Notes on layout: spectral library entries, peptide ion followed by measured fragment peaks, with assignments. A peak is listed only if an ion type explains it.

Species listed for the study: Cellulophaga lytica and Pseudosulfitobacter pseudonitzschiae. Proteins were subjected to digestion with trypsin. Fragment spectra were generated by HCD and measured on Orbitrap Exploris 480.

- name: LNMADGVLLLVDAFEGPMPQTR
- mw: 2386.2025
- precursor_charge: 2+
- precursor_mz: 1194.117
m/z,rel_int,assignment
175.119,0.078,y1
228.134,0.313,b2
246.091,0.061,internal NM
270.180,0.050,internal GVL
272.124,0.059,internal DGV
276.166,0.073,y2
318.113,0.048,internal MAD
359.175,0.203,b3
383.268,0.052,internal GVLL
430.211,0.072,b4
432.154,0.094,internal NMAD
484.255,0.104,y4-NH3
501.278,0.580,y4
528.211,0.048,b5-NH3
545.239,0.105,b5
585.238,0.086,b6-NH3
602.261,0.086,b6
673.336,0.146,a7
684.302,0.387,b7-NH3
701.329,0.331,b7
729.372,0.240,y6
786.395,0.965,y7
796.403,0.084,b8-H2O
797.385,0.281,b8-NH3
814.414,0.311,b8
899.505,0.052,a9
910.472,0.185,b9-NH3
915.434,0.383,y8
927.499,0.256,b9
1023.552,0.066,b10-NH3
1040.582,0.128,b10
1062.505,0.343,y9
1133.541,0.533,y10
1139.650,0.046,b11
1248.568,1.000,y11
1347.638,0.975,y12
1460.722,0.896,y13
1573.806,0.519,y14
1686.899,0.461,y15
1842.986,0.064,y17
1958.008,0.047,y18
1959.020,0.065,y18 isotope
END
Reliability: confident, 99%

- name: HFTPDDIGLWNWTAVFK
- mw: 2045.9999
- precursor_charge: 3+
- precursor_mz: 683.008
m/z,rel_int,assignment
110.071,0.106,imm. H
120.081,0.047,imm. F
129.103,0.065,y1-H2O
130.086,0.068,y1-NH3
147.113,0.138,y1
159.092,1.000,imm. W
257.140,0.077,a2
273.134,0.038,internal WN-CO
285.136,0.221,b2
294.181,0.340,y2
300.172,0.032,internal LW
301.130,0.153,internal WN
328.114,0.066,internal PDD
341.161,0.041,internal WTA-H2O
359.172,0.035,internal WTA
386.182,0.206,b3
393.250,0.105,y3
413.690,0.032,b7 2+
429.164,0.035,internal TPDD
442.200,0.076,b8 2+
464.288,0.170,y4
473.214,0.052,internal NWTA
517.761,0.038,y8-NH3 2+
565.334,0.281,y5
591.783,0.032,b10 2+
598.262,0.060,b5
695.279,0.129,b6-H2O
713.289,0.730,b6
751.414,0.347,y6
808.365,0.088,b7-H2O
826.374,0.101,b7
848.424,0.044,y7-NH3
855.401,0.051,a8
865.460,0.583,y7
883.395,0.759,b8
968.482,0.101,a9
978.461,0.094,b9-H2O
996.479,0.477,b9
1034.514,0.076,y8-NH3
1051.537,0.433,y8
1164.612,0.052,y9
1182.558,0.042,b10
1221.644,0.138,y10
1296.599,0.064,b11
END
Reliability: confident, 99%